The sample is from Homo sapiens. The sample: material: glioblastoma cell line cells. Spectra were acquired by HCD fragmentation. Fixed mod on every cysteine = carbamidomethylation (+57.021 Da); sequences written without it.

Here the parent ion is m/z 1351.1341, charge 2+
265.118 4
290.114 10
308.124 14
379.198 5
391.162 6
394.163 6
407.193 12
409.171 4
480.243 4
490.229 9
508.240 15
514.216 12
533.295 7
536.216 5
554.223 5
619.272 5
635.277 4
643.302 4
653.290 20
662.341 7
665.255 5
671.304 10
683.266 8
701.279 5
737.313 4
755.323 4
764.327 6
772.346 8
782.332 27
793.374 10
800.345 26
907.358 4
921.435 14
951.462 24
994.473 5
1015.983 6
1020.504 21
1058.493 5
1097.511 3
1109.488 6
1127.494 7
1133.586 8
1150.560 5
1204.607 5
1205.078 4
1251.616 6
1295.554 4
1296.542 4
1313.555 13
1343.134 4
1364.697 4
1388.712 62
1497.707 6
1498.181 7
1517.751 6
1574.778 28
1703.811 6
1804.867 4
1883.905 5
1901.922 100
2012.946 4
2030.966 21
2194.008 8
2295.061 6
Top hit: GSYVTYEPTEGEPSAIVQMESDLAK (99%)
Chemical formula: C117H181N27O44S; Explained intensity: 82%; Cleavages seen: 16 of 24; From protein: Small cell adhesion glycoprotein (SMAGP, Q0VAQ4); Residues: 64-88; Protein's organism: Homo sapiens; Order not fixed by the main ion series: G1-Y3, P13-A15, S21-K25
Peaks accounted for:
  533.295 y5
  662.341 y6 +E
  793.374 y7 +M
  921.435 y8 +Q
  1020.504 y9 +V
  1133.586 y10 +I
  1388.712 y13 +PSA
  1517.751 y14 +E
  1574.778 y15 +G
  1703.811 y16 +E
  1804.867 y17 +T
  1901.922 y18 +P
  951.462 y18 2+
  2030.966 y19 +E
  1015.983 y19 2+
  2194.008 y20 +Y
  1097.511 y20 2+
  2295.061 y21 +T
  308.124 b3 +GSY
  407.193 b4 +V
  508.240 b5 +T
  671.304 b6 +Y
  800.345 b7 +E
  1127.494 b10 +PTE
  1313.555 b12 +GE
  1883.905 y18-H2O
  2012.946 y19-H2O
  290.114 b3-H2O
  490.229 b5-H2O
  653.290 b6-H2O
  782.332 b7-H2O
  1109.488 b10-H2O
  1295.554 b12-H2O
  379.198 a4
  480.243 a5
  772.346 a7
  265.118 internal-TY
  394.163 internal-TYE
  514.216 internal-PTEGE